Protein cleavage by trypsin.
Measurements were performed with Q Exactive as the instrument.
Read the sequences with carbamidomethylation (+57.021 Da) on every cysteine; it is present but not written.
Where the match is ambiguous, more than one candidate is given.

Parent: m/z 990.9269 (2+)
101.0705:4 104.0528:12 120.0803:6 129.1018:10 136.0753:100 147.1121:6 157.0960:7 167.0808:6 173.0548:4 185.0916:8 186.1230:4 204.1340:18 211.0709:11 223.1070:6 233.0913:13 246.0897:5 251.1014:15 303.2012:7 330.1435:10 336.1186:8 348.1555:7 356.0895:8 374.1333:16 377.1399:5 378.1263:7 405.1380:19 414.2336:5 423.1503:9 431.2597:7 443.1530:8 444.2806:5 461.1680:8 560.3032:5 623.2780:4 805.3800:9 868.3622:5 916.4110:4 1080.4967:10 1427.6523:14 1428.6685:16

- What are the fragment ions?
  101.0705 -> Q immonium, 104.0528 -> M immonium, 120.0803 -> F immonium, 129.1018 -> y1-H2O+, 136.0753 -> Y immonium, 147.1121 -> y1+, 157.0960 -> int(VG), 167.0808 -> int(PS-H2O), 173.0548 -> b2+, 185.0916 -> int(PS), 186.1230 -> y2-H2O+, 204.1340 -> y2+, 223.1070 -> int(YS-CO), 233.0913 -> int(YS-H2O), 246.0897 -> int(NM), 251.1014 -> int(YS), 303.2012 -> y3+, 330.1435 -> int(PSY-H2O), 336.1186 -> b3+, 348.1555 -> int(PSY), 405.1380 -> b4-H2O+, 414.2336 -> y4-NH3+, 423.1503 -> b4+, 431.2597 -> y4+, 560.3032 -> y5+, 623.2780 -> int(PSYFQ), 805.3800 -> y7+, 916.4110 -> y8-NH3+, 1080.4967 -> y9+, 1427.6523 -> y12+

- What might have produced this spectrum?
  GDYSMPSYFQNMEQVGK
Estimated confidence: 99%

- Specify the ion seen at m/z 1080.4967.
  The ion observed at m/z 1080.4967 is y9+. It represents the last 9 residues (FQNMEQVGK), charge 1+.

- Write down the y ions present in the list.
  y1, y2, y3, y4, y5, y7, y9 and y12.